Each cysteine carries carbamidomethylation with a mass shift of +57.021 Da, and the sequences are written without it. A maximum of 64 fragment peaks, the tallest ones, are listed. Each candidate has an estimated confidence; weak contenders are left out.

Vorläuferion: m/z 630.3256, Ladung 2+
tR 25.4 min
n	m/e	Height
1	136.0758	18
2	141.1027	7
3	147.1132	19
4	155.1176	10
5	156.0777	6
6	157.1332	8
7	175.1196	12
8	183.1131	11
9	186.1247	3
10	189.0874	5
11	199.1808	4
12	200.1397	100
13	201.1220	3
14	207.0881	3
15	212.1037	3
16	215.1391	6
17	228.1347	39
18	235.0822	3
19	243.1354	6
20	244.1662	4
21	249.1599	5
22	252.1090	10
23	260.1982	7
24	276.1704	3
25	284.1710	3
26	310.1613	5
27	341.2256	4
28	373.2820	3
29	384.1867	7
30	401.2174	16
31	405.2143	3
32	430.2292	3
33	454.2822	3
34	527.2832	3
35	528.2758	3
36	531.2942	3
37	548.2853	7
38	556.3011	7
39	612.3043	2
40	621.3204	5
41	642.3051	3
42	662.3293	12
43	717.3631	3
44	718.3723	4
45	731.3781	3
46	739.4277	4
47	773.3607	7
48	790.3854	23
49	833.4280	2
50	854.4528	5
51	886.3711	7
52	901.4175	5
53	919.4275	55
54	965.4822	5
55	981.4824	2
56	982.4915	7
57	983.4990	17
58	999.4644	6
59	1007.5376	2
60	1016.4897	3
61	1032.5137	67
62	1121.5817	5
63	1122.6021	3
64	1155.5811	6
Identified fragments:
- 175.12: y1
- 200.14: a2
- 215.14: int(IE-28)
- 228.13: b2
- 243.14: int(IE)
- 384.19: y3-17
- 401.22: y3
- 548.29: y4
- 621.32: precursor-18^2+
- 662.33: y5
- 773.36: y6-17
- 790.39: y6
- 901.42: y7-18
- 919.43: y7
- 1032.51: y8
Rank 1: NIIEQNFPER (very strong)
Elemental formula: C55H86N16O18; Calculated mass: 1258.6306 Da; Mass error: +4.8 ppm; Matched intensity: 59%; Bond coverage: 7 of 9; Observed mass: 1258.637 Da

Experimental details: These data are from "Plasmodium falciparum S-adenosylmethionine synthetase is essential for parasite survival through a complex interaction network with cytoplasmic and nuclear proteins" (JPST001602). Conditions of this sample: organism: Plasmodium falciparum; strain: NF54; extract: streptavidin pull-down of biotinylated proteins; method: nanoLC-MS/MS Orbitrap Exploris 480 DDA positive mode. Protease for the digest: trypsin. Frag. method: HCD.